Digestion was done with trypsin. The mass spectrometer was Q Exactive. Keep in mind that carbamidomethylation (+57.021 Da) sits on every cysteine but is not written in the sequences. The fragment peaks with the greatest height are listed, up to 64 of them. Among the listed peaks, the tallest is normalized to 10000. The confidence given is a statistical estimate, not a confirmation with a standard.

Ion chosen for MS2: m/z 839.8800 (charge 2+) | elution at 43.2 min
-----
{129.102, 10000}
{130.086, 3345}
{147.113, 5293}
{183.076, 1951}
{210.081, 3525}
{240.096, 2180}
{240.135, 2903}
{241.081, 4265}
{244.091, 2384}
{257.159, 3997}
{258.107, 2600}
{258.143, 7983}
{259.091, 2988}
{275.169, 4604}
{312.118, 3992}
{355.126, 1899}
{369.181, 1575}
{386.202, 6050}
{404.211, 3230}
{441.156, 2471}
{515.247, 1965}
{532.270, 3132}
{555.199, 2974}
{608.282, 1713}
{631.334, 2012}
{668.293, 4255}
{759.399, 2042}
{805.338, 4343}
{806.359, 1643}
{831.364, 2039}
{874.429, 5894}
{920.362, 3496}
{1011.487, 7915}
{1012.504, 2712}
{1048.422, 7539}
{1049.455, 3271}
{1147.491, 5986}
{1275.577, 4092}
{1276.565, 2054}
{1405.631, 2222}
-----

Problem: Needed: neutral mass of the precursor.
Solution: Subtract 1.00728 from the m/z and multiply the result by 2: 1677.745 Da.

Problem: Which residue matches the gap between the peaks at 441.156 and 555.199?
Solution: Gap of 114.043 observed, consistent with residue mass 114.043 for asparagine (N).

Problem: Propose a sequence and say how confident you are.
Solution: [-17.0265]-QAEENLHDQVQEQK
Posterior probability: 90%
Also possible: none found

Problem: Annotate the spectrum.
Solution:
129.102	y1-H2O
130.086	y1-NH3
147.113	y1
183.076	b2
240.096	internal QE-H2O
241.081	internal EE-H2O
244.091	internal EN
257.159	y2-H2O
258.107	internal QE
258.143	y2-NH3
259.091	internal EE
275.169	y2
312.118	b3
386.202	y3-H2O
404.211	y3
441.156	b4
515.247	y4-NH3
532.270	y4
555.199	b5
631.334	y5
668.293	b6
759.399	y6
805.338	b7
831.364	precursor-NH3^2
874.429	y7
920.362	b8
1011.487	y8
1048.422	b9
1147.491	b10
1275.577	b11

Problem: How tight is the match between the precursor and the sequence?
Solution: The calculated m/z is 839.8870, so the error is -8.3 ppm.

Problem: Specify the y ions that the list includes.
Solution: y1, y2, y3, y4, y5, y6, y7 and y8.

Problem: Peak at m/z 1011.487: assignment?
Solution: The ion observed at m/z 1011.487 is y8. It represents the last 8 residues (HDQVQEQK), charge 1+.